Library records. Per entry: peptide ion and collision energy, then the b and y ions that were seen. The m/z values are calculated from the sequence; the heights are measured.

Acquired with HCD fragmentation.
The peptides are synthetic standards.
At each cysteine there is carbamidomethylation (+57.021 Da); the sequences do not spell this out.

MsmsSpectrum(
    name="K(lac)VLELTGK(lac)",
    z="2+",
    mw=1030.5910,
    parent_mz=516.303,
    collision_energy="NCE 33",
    mz_array=[219.134, 276.155, 300.192, 377.203, 413.276, 542.318, 655.403, 756.450, 813.472],
    intensity_array=[777, 999, 399, 194, 248, 299, 77, 27, 24],
    annotation=["y1", "y2", "b2", "y3", "b3", "b4", "b5", "b6", "b7"]
)

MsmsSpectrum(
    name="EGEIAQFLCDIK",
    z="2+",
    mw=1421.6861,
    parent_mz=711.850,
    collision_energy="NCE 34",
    mz_array=[147.113, 187.071, 260.197, 316.114, 375.224, 429.198, 462.236, 500.235, 535.254, 628.294, 648.339, 795.407, 923.466, 994.503, 1107.587, 1236.629],
    intensity_array=[298, 363, 292, 825, 156, 30, 74, 41, 535, 19, 352, 640, 353, 999, 198, 47],
    annotation=["y1", "b2", "y2", "b3", "y3", "b4", "y7(2+)", "b5", "y4", "b6", "y5", "y6", "y7", "y8", "y9", "y10"]
)

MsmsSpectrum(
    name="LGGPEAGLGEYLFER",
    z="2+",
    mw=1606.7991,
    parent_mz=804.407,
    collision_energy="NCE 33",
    mz_array=[171.113, 175.119, 228.134, 304.162, 325.187, 451.230, 454.230, 525.267, 542.277, 564.314, 582.288, 690.843, 719.354, 727.377, 856.420, 913.441, 1026.526, 1083.547, 1154.584, 1283.627, 1380.679, 1437.701, 1494.722],
    intensity_array=[56, 186, 49, 57, 50, 94, 35, 67, 7, 45, 45, 59, 16, 176, 95, 706, 211, 999, 466, 123, 32, 16, 46],
    annotation=["b2", "y1", "b3", "y2", "b4", "y3", "b5", "b6", "y9(2+)", "y4", "b7", "y12(2+)", "y13(2+)", "y5", "y6", "y7", "y8", "y9", "y10", "y11", "y12", "y13", "y14"]
)

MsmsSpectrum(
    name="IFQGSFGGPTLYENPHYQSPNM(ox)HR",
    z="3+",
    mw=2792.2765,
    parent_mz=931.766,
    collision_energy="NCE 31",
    mz_array=[175.119, 261.160, 312.178, 389.218, 446.240, 533.272, 593.265, 641.791, 670.309, 698.812, 757.341, 763.334, 794.383, 844.865, 873.418, 885.400, 901.407, 992.484, 1000.458, 1028.968, 1048.463, 1057.479, 1131.013, 1174.529, 1185.522, 1203.040, 1282.575, 1396.618, 1525.660, 1688.723],
    intensity_array=[733, 680, 266, 213, 106, 106, 138, 521, 595, 128, 627, 213, 106, 723, 138, 574, 298, 128, 595, 372, 680, 617, 298, 202, 255, 574, 999, 234, 213, 213],
    annotation=["y1", "b2", "y2", "b3", "b4", "b5", "y9(2+)", "y10(2+)", "y5", "y11(2+)", "y6", "y12(2+)", "b8", "y13(2+)", "b16(2+)", "y7", "y14(2+)", "b10", "y16(2+)", "y17(2+)", "y8", "y18(2+)", "y19(2+)", "y20(2+)", "y9", "y21(2+)", "y10", "y11", "y12", "y13"]
)

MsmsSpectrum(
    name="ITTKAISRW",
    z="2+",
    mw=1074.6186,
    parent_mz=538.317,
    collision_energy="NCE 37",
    mz_array=[205.097, 215.139, 361.198, 380.727, 431.251, 448.230, 481.775, 515.319, 561.314, 632.352, 760.446, 861.494, 962.542],
    intensity_array=[190, 110, 30, 160, 70, 160, 160, 40, 539, 999, 320, 450, 150],
    annotation=["y1", "b2", "y2", "y6(2+)", "y7(2+)", "y3", "y8(2+)", "b5", "y4", "y5", "y6", "y7", "y8"]
)

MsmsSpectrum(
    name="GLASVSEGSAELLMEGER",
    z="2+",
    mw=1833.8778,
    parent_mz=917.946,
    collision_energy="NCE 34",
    mz_array=[171.113, 175.119, 242.150, 304.162, 329.182, 428.250, 490.226, 515.282, 644.325, 734.350, 847.434, 1101.542],
    intensity_array=[91, 743, 65, 207, 645, 207, 67, 36, 41, 999, 478, 50],
    annotation=["b2", "y1", "b3", "y2", "b4", "b5", "y4", "b6", "b7", "y6", "y7", "b12"]
)

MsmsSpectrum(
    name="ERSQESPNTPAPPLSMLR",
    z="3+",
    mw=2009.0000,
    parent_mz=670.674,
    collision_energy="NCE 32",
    mz_array=[175.119, 288.203, 358.710, 359.162, 407.236, 464.710, 491.281, 501.242, 515.233, 563.760, 599.278, 619.360, 630.284, 647.353, 716.412, 717.316, 813.465, 884.502, 928.412, 981.555, 1029.460, 1082.603, 1197.549],
    intensity_array=[80, 30, 100, 20, 999, 20, 60, 30, 150, 30, 20, 40, 150, 10, 270, 290, 599, 130, 200, 490, 170, 20, 90],
    annotation=["y1", "y2", "y6(2+)", "b6(2+)", "y7(2+)", "b8(2+)", "y9(2+)", "b4", "b9(2+)", "b10(2+)", "b11(2+)", "y5", "b5", "y12(2+)", "y6", "b6", "y7", "y8", "b8", "y9", "b9", "y10", "b11"]
)

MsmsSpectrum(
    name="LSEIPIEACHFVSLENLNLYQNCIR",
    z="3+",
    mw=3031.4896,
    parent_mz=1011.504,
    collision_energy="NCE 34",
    mz_array=[175.119, 201.123, 288.203, 330.166, 443.250, 448.234, 562.277, 690.335, 853.398, 966.483, 1080.526, 1193.609, 1295.631, 1297.625, 1307.652, 1396.693, 1436.695, 1549.779, 1636.811, 1735.880, 1882.948],
    intensity_array=[521, 345, 264, 999, 160, 128, 310, 334, 981, 514, 847, 280, 837, 112, 304, 90, 290, 183, 474, 253, 180],
    annotation=["y1", "b2", "y2", "b3", "b4", "y3", "y4", "y5", "y6", "y7", "y8", "y9", "y21(2+)", "b11", "y10", "b12", "y11", "y12", "y13", "y14", "y15"]
)

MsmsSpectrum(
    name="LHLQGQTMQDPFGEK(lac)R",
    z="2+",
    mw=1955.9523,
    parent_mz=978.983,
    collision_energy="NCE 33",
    mz_array=[175.119, 251.150, 364.234, 375.235, 492.293, 504.278, 549.314, 561.299, 677.373, 708.367, 778.421, 805.420, 909.461, 920.447, 922.441, 1048.506, 1152.547, 1179.546, 1280.594, 1408.653, 1465.674, 1593.733, 1706.817],
    intensity_array=[99, 620, 329, 98, 47, 10, 28, 58, 37, 19, 17, 999, 24, 73, 94, 66, 85, 88, 124, 39, 268, 185, 214],
    annotation=["y1", "b2", "b3", "y2", "b4", "y3", "b5", "y4", "b6", "y5", "b7", "y6", "b8", "y7", "y15(2+)", "y8", "b10", "y9", "y10", "y11", "y12", "y13", "y14"]
)

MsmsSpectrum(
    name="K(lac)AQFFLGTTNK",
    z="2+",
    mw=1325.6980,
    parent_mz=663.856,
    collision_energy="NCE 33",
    mz_array=[147.113, 261.156, 272.160, 362.203, 400.219, 520.273, 590.803, 633.357, 780.425, 927.493, 1055.552, 1126.589],
    intensity_array=[612, 279, 313, 999, 339, 387, 163, 212, 408, 471, 445, 270],
    annotation=["y1", "y2", "b2", "y3", "b3", "y5", "b10(2+)", "y6", "y7", "y8", "y9", "y10"]
)

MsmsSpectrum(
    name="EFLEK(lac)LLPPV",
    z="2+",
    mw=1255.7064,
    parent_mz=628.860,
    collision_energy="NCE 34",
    mz_array=[118.086, 215.139, 277.118, 312.192, 360.184, 390.202, 425.276, 519.245, 719.361, 832.445, 945.529],
    intensity_array=[2, 600, 38, 999, 3, 66, 9, 28, 79, 61, 13],
    annotation=["y1", "y2", "b2", "y3", "b5(2+)", "b3", "y4", "b4", "b5", "b6", "b7"]
)

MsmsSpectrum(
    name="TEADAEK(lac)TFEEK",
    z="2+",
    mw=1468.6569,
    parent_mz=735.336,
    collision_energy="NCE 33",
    mz_array=[147.113, 231.098, 276.155, 302.135, 405.198, 417.162, 427.219, 488.199, 491.740, 527.259, 552.266, 617.241, 653.314, 817.357, 853.430, 982.473, 1053.510, 1168.537, 1239.574, 1368.617],
    intensity_array=[102, 999, 155, 144, 99, 97, 17, 37, 13, 33, 290, 11, 423, 40, 409, 330, 356, 409, 758, 28],
    annotation=["y1", "b2", "y2", "b3", "y3", "b4", "y6(2+)", "b5", "y7(2+)", "y8(2+)", "y4", "b6", "y5", "b7", "y6", "y7", "y8", "y9", "y10", "y11"]
)

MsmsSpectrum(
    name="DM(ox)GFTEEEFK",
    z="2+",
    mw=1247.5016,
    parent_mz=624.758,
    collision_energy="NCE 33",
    mz_array=[147.113, 263.070, 294.181, 320.091, 423.224, 465.216, 552.266, 681.309, 782.357, 929.425, 986.447],
    intensity_array=[195, 381, 407, 250, 136, 19, 152, 218, 584, 379, 999],
    annotation=["y1", "b2", "y2", "b3", "y3", "y7(2+)", "y4", "y5", "y6", "y7", "y8"]
)

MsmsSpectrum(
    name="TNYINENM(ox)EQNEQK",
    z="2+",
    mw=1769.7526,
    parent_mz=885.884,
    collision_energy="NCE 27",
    mz_array=[147.113, 216.098, 275.171, 379.161, 404.214, 492.245, 518.257, 606.288, 640.265, 646.315, 696.807, 735.331, 775.358, 778.338, 835.360, 849.374, 922.393, 996.409, 1036.436, 1125.452, 1165.479, 1253.510, 1279.522, 1392.606, 1496.596, 1555.669],
    intensity_array=[80, 729, 100, 999, 70, 140, 190, 40, 70, 100, 60, 70, 120, 130, 10, 10, 100, 20, 260, 20, 180, 10, 619, 170, 10, 50],
    annotation=["y1", "b2", "y2", "b3", "y3", "b4", "y4", "b5", "y10(2+)", "y5", "y11(2+)", "b6", "y6", "y12(2+)", "y13(2+)", "b7", "y7", "b8", "y8", "b9", "y9", "b10", "y10", "y11", "b12", "y12"]
)